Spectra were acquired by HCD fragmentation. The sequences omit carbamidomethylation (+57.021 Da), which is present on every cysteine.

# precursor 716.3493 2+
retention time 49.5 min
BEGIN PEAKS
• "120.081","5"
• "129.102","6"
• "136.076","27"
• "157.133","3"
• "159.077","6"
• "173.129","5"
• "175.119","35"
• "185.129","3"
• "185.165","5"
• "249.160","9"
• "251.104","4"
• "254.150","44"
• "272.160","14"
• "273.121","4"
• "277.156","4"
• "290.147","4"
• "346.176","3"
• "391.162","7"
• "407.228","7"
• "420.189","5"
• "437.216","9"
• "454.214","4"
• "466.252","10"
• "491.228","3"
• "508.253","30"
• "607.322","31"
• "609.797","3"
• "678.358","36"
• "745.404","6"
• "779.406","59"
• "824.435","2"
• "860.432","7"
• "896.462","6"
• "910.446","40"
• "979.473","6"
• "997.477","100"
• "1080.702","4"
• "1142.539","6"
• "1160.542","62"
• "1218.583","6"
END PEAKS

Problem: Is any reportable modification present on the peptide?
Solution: Negative.

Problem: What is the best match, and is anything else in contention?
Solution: ASIYSMTAVAFDR
Confidence: 99%
Runners-up: none

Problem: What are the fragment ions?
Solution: {"y1": 175.119, "y2": 290.147, "y3": 437.216, "y4": 508.253, "y5": 607.322, "y6": 678.358, "y7": 779.406, "y8": 910.446, "y9": 997.477, "y10": 1160.542, "b2": 159.077, "b3": 272.160, "y2-NH3": 273.121, "y3-NH3": 420.189, "y4-NH3": 491.228, "y9-H2O": 979.473, "b3-H2O": 254.150, "internal IY-CO": 249.160, "internal YS": 251.104, "internal IY": 277.156, "internal SMTA": 391.162, "imm. F": 120.081, "imm. Y": 136.076}

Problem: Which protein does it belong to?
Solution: Substance-P receptor (TACR1, P25103), residues 118 to 130.

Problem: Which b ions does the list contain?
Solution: b2 and b3.

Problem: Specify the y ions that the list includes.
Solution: y1, y2, y3, y4, y5, y6, y7, y8, y9 and y10.

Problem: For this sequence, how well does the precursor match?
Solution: Theoretical m/z = 716.3505, thus error = -1.6 ppm.